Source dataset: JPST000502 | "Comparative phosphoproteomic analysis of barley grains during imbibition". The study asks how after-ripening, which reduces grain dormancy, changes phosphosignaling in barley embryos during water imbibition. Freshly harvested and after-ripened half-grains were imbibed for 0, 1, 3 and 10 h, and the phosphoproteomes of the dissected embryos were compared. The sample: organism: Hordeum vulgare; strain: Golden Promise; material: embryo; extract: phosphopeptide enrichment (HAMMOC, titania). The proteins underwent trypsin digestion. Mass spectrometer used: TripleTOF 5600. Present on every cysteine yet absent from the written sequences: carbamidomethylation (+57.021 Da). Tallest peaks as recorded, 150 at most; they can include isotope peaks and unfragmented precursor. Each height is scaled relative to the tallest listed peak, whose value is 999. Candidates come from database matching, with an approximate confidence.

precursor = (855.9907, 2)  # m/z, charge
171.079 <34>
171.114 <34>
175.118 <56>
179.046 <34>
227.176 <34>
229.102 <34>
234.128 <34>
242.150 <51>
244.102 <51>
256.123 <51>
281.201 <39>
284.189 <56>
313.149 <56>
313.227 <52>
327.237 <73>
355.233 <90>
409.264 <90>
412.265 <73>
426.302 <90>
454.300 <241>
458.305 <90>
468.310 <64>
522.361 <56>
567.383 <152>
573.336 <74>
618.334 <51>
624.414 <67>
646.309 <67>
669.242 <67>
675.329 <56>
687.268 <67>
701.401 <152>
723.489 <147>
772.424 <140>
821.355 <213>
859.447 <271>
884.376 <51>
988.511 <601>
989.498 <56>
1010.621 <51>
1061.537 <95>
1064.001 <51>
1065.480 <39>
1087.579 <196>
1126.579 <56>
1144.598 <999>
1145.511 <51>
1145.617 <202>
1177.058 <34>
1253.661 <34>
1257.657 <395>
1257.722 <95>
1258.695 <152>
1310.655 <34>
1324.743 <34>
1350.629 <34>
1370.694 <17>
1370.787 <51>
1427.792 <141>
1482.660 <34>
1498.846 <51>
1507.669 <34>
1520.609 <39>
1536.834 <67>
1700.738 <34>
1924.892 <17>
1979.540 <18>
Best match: LVAGLLGVESAQDAVIR
Confidence: 99%
Modified residues: none
Calculated monoisotopic mass: 1709.9676 Da
Intensity explained: 62%
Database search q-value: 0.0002
Measured neutral mass: 1709.967 Da
Fragment ions: internal-VA 171.114, y1 175.118, internal-LL 227.176, internal-AGL 242.150, internal-AGLL 355.233, b5 454.300, y4 458.305, b6 567.383, y5 573.336, b7 624.414, y6 701.401, b8 723.489, y7 772.424, y8 859.447, y9 988.511, y10 1087.579, y11-H2O 1126.579, y11 1144.598, b13 1253.661, y12 1257.657, y13 1370.787, y14 1427.792, y15 1498.846, b16 1536.834